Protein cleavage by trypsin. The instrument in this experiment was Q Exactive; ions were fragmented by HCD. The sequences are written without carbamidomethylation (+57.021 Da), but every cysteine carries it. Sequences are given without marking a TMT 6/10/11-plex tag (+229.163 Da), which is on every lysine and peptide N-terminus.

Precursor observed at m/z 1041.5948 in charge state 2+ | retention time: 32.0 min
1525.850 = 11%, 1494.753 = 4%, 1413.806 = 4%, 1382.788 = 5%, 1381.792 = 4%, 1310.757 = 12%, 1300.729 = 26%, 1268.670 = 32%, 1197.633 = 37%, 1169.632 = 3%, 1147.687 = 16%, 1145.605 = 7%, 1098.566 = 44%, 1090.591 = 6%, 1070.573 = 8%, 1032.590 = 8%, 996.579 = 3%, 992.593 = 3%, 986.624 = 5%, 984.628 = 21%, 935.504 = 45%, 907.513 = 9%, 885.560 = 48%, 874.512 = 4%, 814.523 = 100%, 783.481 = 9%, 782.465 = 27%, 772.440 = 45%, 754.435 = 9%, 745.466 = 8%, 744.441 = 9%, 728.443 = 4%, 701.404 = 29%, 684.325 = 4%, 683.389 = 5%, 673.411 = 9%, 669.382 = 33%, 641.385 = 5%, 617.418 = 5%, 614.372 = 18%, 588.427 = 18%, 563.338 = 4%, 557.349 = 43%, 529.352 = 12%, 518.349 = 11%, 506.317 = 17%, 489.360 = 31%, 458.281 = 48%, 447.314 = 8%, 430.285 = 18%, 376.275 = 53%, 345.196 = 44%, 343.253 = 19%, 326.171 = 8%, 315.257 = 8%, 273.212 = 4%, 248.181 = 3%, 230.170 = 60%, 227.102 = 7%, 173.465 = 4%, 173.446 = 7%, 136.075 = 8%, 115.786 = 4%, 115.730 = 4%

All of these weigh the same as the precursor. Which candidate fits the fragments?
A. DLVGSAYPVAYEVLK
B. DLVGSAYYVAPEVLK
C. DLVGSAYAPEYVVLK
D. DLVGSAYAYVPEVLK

Best fit: B
Matched b and y fragment ions: 15 for A, 21 for B, 15 for C and 17 for D.

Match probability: 0.95
Peak annotations: y5+ (814.52); whole tag (230.17); y1+ (376.28); b2+ (458.28); y6+ (885.56); b6+ (772.44); b7+ (935.50); b1+ (345.20); b8+ (1098.57); b3+ (557.35); b9+ (1197.63); b10+ (1268.67); y2+ (489.36); b5+ (701.40); y7+ (984.63); a2+ (430.29); y3+ (588.43); b4+ (614.37); y8+ (1147.69); y9+ (1310.76); a3+ (529.35); y12+ (1525.85); a5+ (673.41); b6-H2O+ (754.44); a7+ (907.51); a6+ (744.44); a8+ (1070.57); imm(Y) (136.08); int PEV (326.17); p-H2O++ (1032.59); int PE (227.10); b5-H2O+ (683.39); y10+ 13C (1382.79); b12+ (1494.75); y10+ (1381.79); a9+ (1169.63)